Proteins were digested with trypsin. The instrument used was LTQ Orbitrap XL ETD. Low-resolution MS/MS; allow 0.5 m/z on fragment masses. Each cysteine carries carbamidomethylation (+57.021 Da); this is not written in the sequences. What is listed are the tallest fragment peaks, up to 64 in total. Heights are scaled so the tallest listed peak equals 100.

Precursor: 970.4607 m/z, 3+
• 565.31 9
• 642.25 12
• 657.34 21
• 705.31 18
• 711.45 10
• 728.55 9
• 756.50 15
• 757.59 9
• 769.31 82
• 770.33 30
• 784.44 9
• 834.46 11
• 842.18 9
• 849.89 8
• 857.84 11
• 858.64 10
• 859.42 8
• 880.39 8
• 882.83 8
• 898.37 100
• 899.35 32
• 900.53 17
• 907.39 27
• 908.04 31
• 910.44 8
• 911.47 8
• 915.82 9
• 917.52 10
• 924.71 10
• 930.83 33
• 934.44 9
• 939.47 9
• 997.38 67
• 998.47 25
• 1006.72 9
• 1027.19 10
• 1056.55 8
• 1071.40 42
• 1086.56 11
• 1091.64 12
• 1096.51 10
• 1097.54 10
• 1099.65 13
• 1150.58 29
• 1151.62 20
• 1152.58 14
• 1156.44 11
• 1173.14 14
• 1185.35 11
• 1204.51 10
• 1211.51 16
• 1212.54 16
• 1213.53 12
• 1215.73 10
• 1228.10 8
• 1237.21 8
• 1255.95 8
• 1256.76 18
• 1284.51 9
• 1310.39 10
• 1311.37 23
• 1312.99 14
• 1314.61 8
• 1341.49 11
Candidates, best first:
1) EGVITVEEGKGLEDELDVVEGM(ox)QFDR (confidence 0.99)
Mods: oxidation on M22
Mass error: -1.6 ppm
Bonds covered: 11 of 25
Peak assignments: y4 (565.31), y6 (769.31), y6 isotope (770.33), y7-18 (880.39), y7 (898.37), y7 isotope (899.35), b17(2+) (907.39), y16(2+) (934.44), y8 (997.38), b19(2+) (1006.72), y18(2+) (1027.19), b20(2+) (1071.40), y19(2+) (1091.64), y9 (1096.51), b21(2+) or b11 (1099.65), b22(2+) (1173.14), y10 (1211.51), b23(2+) (1237.21), y22(2+) (1255.95)